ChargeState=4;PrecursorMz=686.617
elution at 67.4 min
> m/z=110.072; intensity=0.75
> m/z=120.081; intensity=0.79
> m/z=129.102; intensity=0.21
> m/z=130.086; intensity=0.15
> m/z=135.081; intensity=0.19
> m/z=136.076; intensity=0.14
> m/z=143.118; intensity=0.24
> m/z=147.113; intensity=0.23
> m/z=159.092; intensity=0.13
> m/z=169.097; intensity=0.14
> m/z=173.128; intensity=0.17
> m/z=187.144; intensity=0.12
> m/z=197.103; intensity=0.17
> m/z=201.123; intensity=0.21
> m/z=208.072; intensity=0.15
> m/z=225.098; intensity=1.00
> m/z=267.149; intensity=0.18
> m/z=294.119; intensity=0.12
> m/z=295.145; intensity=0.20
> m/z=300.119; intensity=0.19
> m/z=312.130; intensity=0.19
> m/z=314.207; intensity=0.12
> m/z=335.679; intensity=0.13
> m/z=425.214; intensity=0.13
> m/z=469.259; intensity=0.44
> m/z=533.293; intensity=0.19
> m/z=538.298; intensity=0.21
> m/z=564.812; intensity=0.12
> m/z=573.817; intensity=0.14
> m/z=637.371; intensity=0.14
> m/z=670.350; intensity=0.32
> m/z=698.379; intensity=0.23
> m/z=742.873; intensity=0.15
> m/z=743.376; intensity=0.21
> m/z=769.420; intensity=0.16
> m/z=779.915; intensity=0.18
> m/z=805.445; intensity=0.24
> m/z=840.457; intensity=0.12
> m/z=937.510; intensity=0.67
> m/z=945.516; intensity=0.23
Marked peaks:
- b2+, 225.098
- immonium F, 120.081
- immonium H, 110.072
- y9+, 937.510
- y9++, 469.259
- y6+, 670.350
- y1+, 147.113
- b5+, 538.298
- y14++ isotope, 743.376
- int(SL), 201.123
- y1-H2O+, 129.102
- b3+, 312.130
- int(PSD), 300.119
- y5+, 533.293
- b15++, 779.915
- y5++, 267.149
- a2+, 197.103
- int(SL-CO), 173.128
- y7+, 769.420
- y14++, 742.873
- y1-NH3+, 130.086
- int(PA), 169.097
- b6+, 637.371
- b11++, 573.817
- y6++, 335.679
- b4+, 425.214
- b11-H2O++, 564.812
- int(SLL), 314.207
- y8+, 840.457
- b3-H2O+, 294.119
Potential peptides:
1) SHSLLVTLASHLPSDFTPAVHASLDK (99%)
Mods: none; Monoisotopic mass: 2742.4341 Da; Share of listed intensity explained: 81%; Bond coverage: 14 of 25; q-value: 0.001; Protein's organism: Bos taurus; Peptide ends: one end was not made by the enzyme; Order taken from the database: S1-H2, T7-H11, P13-D15, F16-T17, A22-D25

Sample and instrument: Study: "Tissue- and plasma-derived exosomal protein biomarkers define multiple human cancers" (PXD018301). Species in the dataset: Homo sapiens and Mus musculus. The study profiles the proteome of exosomes and exomeres from cancer cell lines, tissue explants, plasma and other bodily fluids to find pan-exosome markers and cancer-specific exosomal protein biomarkers. Sample conditions: strain: 4T1 (breast cancer cell line); material: exosomes from cell culture supernatant; extract: sequential ultracentrifugation, tryptic digest. The proteins had been digested by trypsin. Fragmentation type: HCD.